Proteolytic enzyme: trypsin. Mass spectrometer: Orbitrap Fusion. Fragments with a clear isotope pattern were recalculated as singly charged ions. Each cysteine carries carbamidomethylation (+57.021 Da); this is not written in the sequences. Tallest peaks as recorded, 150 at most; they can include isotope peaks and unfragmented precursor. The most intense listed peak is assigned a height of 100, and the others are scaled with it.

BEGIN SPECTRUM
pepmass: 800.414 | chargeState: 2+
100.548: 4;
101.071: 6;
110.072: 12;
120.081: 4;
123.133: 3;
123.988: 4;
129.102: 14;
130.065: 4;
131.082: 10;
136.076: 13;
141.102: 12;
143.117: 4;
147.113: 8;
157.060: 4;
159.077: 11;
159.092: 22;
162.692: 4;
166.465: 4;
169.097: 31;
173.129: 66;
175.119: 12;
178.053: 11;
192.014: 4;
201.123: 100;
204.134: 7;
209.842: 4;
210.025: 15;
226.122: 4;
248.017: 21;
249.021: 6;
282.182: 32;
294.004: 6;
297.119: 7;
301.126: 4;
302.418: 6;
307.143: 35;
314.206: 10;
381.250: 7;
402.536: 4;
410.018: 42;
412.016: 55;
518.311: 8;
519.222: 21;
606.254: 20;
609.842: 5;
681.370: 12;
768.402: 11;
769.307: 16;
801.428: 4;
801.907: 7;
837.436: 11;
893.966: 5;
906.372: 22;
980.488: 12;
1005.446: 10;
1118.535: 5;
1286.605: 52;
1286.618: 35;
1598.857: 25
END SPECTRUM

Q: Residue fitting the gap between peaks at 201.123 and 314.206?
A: Observed 113.083, residue mass 113.084, matched to leucine or isoleucine (L/I).

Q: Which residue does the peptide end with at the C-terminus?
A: K, lysine.

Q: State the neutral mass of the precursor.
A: 1598.813 Da, from (m/z − 1.00728) × 2.

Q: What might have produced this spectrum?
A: SIIPAIVHYSPDCK
Confidence: 99%

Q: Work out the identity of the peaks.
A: y1 = 147.113; y2 = 307.143; y4 = 519.222; y5 = 606.254; y7 = 906.372; y8 = 1005.446; y9 = 1118.535; y11 = 1286.618; b2 = 201.123; b3 = 314.206; y1-H2O = 129.102; a2 = 173.129; int(PA-CO) = 141.102; int(PA) = 169.097; int(IPA) = 282.182; int(PAIV) = 381.250; int(PAIVH) = 518.311; int(PAIVHY) = 681.370; H immonium = 110.072; Y immonium = 136.076